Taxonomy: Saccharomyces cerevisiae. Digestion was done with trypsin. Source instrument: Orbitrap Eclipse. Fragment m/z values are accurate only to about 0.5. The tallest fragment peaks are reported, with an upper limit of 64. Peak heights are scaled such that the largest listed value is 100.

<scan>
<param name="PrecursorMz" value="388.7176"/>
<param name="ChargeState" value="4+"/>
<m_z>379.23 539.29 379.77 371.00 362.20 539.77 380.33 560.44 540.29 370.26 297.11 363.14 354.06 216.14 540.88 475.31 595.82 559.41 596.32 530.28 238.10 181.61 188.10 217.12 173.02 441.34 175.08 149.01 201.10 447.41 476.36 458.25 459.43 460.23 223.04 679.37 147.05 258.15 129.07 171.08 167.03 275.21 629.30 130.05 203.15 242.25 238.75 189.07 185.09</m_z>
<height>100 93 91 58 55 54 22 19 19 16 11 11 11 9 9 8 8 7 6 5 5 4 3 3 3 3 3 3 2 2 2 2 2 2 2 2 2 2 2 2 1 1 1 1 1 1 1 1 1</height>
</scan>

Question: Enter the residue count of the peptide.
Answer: 14 residues long.

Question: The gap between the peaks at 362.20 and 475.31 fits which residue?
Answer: The separation is 113.11, consistent with leucine or isoleucine (L/I) at residue mass 113.08.

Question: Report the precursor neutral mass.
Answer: In daltons, 1550.841, from (m/z − 1.00728) × 4.

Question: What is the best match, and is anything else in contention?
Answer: VLKQTHPDTGISQK
Certainty: almost certain, 99%

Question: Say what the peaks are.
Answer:
y3²⁺	181.61
y4²⁺	238.10
b6²⁺ or b10-H2O³⁺	354.06
y3	362.20
y3 M+1	363.14
y4-NH3	458.25
y4	475.31
y4 M+1	476.36
b10²⁺	539.29
b11²⁺	595.82

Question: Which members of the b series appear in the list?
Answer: b10 and b11.

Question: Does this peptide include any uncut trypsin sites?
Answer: 1 missed, following K3.